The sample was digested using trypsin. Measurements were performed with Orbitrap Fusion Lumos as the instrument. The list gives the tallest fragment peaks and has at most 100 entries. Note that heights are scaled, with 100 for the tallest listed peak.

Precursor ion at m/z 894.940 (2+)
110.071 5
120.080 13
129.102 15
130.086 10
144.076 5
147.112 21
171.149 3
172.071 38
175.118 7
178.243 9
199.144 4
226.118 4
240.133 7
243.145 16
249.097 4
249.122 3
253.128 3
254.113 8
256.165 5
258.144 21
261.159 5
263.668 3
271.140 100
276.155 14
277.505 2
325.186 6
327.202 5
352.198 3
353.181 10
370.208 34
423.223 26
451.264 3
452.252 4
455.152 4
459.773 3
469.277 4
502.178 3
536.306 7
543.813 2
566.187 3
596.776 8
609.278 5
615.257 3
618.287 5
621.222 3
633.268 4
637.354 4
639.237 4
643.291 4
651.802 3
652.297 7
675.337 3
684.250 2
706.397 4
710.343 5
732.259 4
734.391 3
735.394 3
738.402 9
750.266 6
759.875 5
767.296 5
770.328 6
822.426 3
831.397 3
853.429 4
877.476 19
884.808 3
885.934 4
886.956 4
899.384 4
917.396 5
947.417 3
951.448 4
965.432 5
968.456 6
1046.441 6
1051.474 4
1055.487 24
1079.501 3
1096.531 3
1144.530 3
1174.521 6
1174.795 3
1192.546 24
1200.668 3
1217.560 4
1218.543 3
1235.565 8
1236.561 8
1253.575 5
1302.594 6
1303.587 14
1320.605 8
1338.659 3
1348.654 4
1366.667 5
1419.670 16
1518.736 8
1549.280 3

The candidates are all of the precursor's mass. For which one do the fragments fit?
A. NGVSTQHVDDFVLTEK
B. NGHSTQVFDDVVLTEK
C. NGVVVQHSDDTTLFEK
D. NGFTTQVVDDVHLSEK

Candidate C, NGVVVQHSDDTTLFEK.

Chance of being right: 99%
Annotation:
147.112 y1
276.155 y2
423.223 y3
536.306 y4
637.354 y5
738.402 y6
853.429 y7
968.456 y8
1055.487 y9
1192.546 y10
596.776 y10^2
1320.605 y11
1419.670 y12
710.343 y12^2
1518.736 y13
759.875 y13^2
172.071 b2
271.140 b3
370.208 b4
469.277 b5
734.391 b7
1051.474 b10
1253.575 b12
1366.667 b13
129.102 y1-H2O
130.086 y1-NH3
258.144 y2-H2O
1302.594 y11-H2O
1303.587 y11-NH3
651.802 y11-H2O^2
652.297 y11-NH3^2
253.128 b3-H2O
254.113 b3-NH3
352.198 b4-H2O
353.181 b4-NH3
451.264 b5-H2O
452.252 b5-NH3
1235.565 b12-H2O
618.287 b12-H2O^2
1348.654 b13-H2O
144.076 a2
243.145 a3
706.397 a7
1338.659 a13
885.934 precursor-H2O^2
171.149 int. VV-CO
199.144 int. VV
256.165 int. GVV
261.159 int. LF
327.202 int. VVQ
455.152 int. HSDD
110.071 imm(H)
120.080 imm(F)
1236.561 b12-H2O isotope